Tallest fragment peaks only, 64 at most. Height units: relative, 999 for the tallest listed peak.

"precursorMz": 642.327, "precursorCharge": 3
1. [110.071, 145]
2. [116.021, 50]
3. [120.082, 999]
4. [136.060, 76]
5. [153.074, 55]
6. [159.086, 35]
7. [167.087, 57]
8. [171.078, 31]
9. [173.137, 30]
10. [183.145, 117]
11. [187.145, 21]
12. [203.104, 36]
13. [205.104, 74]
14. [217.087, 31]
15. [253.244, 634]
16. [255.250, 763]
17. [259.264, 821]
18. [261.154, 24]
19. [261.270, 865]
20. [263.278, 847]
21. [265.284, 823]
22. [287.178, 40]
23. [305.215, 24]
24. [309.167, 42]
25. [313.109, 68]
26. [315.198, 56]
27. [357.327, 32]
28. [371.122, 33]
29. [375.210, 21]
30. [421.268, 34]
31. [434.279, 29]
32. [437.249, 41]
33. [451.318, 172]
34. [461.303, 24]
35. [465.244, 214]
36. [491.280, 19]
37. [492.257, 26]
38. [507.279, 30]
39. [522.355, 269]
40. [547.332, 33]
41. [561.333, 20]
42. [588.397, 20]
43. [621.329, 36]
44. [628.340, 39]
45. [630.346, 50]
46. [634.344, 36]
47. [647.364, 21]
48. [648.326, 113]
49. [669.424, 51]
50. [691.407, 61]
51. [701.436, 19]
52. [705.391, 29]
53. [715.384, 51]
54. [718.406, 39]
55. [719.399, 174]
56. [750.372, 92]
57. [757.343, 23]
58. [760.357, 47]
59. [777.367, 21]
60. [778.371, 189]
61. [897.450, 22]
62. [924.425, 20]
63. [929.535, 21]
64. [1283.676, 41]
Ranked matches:
* (tmtpro)-C(cam)PSEFDDTFAK(tmtpro) - near certain
Molecular formula: C73[13C]14H131N15[15N]4O27S; Theoretical neutral mass: 1923.9534 Da; Share of listed intensity explained: 24%; Measured neutral mass: 1923.959 Da; Order not shown by the fragments: P2-E4, F5-T8
Fragment ions: immonium F at 120.08 | y2 at 522.36 | b1 at 465.24 | b4 at 778.37 | y1 at 451.32 | a4 at 750.37 | y3 at 669.42 | b4-H2O at 760.36 | a1 at 437.25 | a3 at 621.33 | y6-NH3^2 at 492.26 | cleaved tag at 305.22

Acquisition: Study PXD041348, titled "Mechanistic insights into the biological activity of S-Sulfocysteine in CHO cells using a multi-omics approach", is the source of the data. Material from Cricetulus griseus was analysed. Sample details: run type: fraction series; strain: CHO-K1 GS; material: cells; extract: tryptic peptides, high pH reversed-phase fraction; fraction: fraction 2. The digest was prepared with trypsin. Spectrometer: timsTOF Pro.